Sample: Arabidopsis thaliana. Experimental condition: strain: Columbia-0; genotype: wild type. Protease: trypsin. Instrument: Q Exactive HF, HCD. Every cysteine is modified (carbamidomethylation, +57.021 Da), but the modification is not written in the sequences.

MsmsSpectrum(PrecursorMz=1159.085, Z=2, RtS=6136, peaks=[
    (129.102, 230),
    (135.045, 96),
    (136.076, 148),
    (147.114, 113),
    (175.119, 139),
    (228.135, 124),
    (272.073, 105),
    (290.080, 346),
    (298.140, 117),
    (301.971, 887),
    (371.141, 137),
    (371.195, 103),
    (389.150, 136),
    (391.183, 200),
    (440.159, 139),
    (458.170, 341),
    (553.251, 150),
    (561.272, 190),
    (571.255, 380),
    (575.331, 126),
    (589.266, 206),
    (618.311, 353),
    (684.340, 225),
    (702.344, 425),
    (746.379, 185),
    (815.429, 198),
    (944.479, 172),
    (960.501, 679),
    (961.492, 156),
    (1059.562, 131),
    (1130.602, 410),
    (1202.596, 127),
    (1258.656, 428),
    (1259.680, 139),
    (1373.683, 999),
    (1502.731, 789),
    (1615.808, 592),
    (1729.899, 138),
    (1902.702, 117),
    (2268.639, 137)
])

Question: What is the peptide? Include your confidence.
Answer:
- ECVSLLLEN(+0.98)GAAVTLQNLDEK [99%]

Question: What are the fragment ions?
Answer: {"129.102": "y1-H2O", "147.114": "y1", "228.135": "NL internal", "272.073": "b2-H2O", "290.080": "b2", "371.141": "b3-H2O", "389.150": "b3", "391.183": "y3", "458.170": "b4-H2O", "561.272": "a5", "571.255": "b5-H2O", "589.266": "b5", "618.311": "y5", "684.340": "b6-H2O", "702.344": "b6", "746.379": "y6", "815.429": "b7", "944.479": "b8", "960.501": "y8", "1059.562": "y9", "1130.602": "y10", "1258.656": "y12", "1373.683": "y13", "1502.731": "y14", "1615.808": "y15"}

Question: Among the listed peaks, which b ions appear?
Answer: b2, b3, b5, b6, b7 and b8.